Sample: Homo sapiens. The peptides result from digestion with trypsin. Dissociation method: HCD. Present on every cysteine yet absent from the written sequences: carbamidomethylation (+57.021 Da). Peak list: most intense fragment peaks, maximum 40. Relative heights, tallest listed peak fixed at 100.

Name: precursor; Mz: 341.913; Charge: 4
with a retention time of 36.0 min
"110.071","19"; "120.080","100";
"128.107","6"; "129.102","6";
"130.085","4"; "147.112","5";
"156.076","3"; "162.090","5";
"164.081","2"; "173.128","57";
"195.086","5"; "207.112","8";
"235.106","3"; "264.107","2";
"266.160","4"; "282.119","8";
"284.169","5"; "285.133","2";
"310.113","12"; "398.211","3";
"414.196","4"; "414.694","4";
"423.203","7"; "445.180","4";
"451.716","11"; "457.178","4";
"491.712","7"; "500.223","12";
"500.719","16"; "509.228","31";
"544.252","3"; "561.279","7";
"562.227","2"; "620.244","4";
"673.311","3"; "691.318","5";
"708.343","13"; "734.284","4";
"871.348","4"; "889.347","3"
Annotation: {"110.071": "immonium H", "120.080": "immonium F", "129.102": "y1-H2O", "130.085": "y1-NH3", "147.112": "y1", "195.086": "GH internal", "207.112": "a2", "235.106": "b2", "266.160": "y2-H2O", "284.169": "y2", "285.133": "HF internal", "310.113": "N(+0.98)GH internal", "398.211": "y3", "414.694": "y6-NH3++", "423.203": "y6++", "451.716": "y7++", "457.178": "N(+0.98)GHF internal", "500.719": "y8-NH3++", "509.228": "y8++", "544.252": "y4-NH3", "561.279": "y4", "691.318": "y5-NH3", "708.343": "y5"}
Possible identities:
1) FSIN(+0.98)GHFYNHK [0.99]
Modified residues: deamidation on N4
Formula: C64H85N17O17
Intensity explained: 68%
Precursor neutral mass: 1363.623 Da